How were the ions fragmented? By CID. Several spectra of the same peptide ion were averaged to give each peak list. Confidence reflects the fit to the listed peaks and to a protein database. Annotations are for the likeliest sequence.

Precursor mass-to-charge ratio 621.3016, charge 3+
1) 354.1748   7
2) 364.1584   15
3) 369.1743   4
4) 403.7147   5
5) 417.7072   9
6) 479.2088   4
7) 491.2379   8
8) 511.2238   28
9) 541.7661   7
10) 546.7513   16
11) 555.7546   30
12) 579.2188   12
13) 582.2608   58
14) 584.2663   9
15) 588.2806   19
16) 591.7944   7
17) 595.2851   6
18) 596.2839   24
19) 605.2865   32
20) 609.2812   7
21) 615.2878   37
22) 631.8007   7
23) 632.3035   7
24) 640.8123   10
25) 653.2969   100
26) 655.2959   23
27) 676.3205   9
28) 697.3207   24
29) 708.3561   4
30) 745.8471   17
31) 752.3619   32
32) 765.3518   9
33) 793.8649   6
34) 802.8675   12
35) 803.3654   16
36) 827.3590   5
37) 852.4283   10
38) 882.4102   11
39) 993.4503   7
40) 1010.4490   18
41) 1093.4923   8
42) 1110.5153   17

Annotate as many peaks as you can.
{"653.2969": "y6", "582.2608": "y5", "615.2878": "p-H2O+++", "752.3619": "y7", "605.2865": "b10++", "555.7546": "b9++", "511.2238": "y4", "596.2839": "b10-H2O++", "697.3207": "y12++", "588.2806": "b5-H2O", "1010.4490": "y9", "1110.5153": "b9", "745.8471": "y13++", "546.7513": "b9-H2O++", "803.3654": "y14++ isotope", "364.1584": "y3", "802.8675": "y14++", "852.4283": "b7", "640.8123": "b11++", "676.3205": "b12++", "417.7072": "b7-H2O++", "1093.4923": "b9-NH3", "491.2379": "b8++", "632.3035": "b11-NH3++", "631.8007": "b11-H2O++", "354.1748": "b3-H2O", "793.8649": "y14-H2O++"}

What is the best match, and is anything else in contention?
EKNPHFVEEVAAFC(cam)GK - 99%

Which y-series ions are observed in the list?
y3, y4, y5, y6, y7, y9, y12, y13 and y14.

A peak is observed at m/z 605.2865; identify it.
At m/z 605.2865 the ion is b10++, which denotes the first 10 residues (EKNPHFVEEV), charge 2+.

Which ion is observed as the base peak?
m/z 653.2969, ion y6, the last 6 residues (AAFCGK), charge 1+.